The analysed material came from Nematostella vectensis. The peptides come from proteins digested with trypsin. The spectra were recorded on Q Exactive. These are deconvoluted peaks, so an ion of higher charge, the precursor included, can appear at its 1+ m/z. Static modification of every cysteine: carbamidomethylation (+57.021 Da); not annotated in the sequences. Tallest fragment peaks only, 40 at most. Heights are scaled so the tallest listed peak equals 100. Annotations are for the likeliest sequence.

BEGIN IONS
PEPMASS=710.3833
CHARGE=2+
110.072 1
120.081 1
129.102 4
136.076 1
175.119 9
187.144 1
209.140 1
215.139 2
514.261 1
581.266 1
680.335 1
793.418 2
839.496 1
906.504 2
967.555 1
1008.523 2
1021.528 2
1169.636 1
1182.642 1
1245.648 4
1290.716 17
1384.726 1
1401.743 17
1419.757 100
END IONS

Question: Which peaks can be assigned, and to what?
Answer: immonium Y at 136.076, y1 at 175.119, a2 at 215.139, b4 at 514.261, y4 at 581.266, y5 at 680.335, y6 at 793.418, b7 at 839.496, y7 at 906.504, b8 at 967.555, y8 at 1021.528, b10 at 1245.648, y10 at 1290.716, parent at 1419.757

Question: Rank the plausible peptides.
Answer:
1) EIRDILVQYDR - 99%